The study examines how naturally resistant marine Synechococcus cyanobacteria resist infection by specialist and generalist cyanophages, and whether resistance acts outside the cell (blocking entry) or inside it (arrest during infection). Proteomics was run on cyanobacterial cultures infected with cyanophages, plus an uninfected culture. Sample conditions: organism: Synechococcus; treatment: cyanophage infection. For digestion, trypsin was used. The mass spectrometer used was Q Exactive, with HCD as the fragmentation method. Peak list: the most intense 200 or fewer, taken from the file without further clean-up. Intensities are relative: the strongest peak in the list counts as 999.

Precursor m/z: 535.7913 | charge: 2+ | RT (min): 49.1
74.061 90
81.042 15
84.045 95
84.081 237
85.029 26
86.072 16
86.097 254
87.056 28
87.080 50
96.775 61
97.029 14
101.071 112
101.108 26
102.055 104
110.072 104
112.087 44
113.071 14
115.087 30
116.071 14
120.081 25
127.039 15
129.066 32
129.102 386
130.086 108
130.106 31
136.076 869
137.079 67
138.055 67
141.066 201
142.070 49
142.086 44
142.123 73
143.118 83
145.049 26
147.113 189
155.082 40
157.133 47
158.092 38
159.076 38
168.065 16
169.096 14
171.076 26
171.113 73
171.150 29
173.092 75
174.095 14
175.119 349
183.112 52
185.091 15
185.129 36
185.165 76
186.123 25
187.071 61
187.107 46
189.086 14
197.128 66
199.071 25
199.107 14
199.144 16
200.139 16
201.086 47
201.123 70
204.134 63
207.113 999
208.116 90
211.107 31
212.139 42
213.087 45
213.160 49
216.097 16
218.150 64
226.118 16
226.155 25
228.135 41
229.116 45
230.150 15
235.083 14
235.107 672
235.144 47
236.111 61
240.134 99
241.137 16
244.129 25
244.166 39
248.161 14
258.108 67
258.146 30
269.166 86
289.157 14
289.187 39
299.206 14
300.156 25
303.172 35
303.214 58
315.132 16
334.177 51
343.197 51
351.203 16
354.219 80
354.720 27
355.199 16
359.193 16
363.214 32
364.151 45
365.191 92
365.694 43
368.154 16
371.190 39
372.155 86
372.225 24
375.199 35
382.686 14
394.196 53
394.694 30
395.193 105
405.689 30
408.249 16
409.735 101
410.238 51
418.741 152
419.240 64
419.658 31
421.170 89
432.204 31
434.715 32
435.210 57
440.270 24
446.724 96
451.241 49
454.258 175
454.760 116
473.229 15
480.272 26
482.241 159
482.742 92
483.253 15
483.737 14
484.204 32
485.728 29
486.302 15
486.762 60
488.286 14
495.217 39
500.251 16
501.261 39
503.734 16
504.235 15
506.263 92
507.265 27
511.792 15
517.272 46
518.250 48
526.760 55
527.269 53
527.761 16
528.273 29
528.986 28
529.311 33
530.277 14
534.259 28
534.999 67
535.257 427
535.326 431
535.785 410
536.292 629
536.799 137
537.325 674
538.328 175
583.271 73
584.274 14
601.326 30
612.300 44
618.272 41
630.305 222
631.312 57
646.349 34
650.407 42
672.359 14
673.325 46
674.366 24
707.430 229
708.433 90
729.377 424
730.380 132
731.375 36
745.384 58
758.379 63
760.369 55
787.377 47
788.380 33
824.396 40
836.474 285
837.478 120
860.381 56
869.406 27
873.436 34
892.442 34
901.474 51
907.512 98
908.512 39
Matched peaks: 175.119 y1 | 303.214 y2 | 440.270 y3 | 269.166 y4^2 | 650.407 y5 | 707.430 y6 | 354.219 y6^2 | 836.474 y7 | 418.741 y7^2 | 907.512 y8 | 454.258 y8^2 | 235.107 b2 | 364.151 b3 | 421.170 b4 | 158.092 y1-NH3 | 409.735 y7-H2O^2 | 207.113 a2 | 143.118 int(GL-CO) | 159.076 int(EG-CO) | 171.113 int(GL) | 173.092 int(AE-CO) | 187.071 int(EG) | 201.086 int(AE) | 258.108 int(AEG) | 300.156 int(EGL) | 363.214 int(PHK) | 371.190 int(AEGL) | 84.045 E-H2O immonium | 84.081 K-NH3 immonium | 86.097 L/I immonium | 101.108 K immonium | 102.055 E immonium | 110.072 H immonium | 112.087 R-NH3 immonium | 136.076 Y immonium | 137.079 Y immonium iso1 | 174.095 int(AE-CO) iso1 | 208.116 a2 iso1 | 236.111 b2 iso1 | 354.720 y6^2 iso1 | 410.238 y7-H2O^2 iso1 | 419.240 y7^2 iso1 | 454.760 y8^2 iso1 | 708.433 y6 iso1 | 837.478 y7 iso1 | 908.512 y8 iso1
Match: YAEGLPHKR, very strong, 99%
Precursor mass error: +1.1 ppm
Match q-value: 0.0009
Measured neutral mass: 1069.568 Da
Stretches of unproven order: none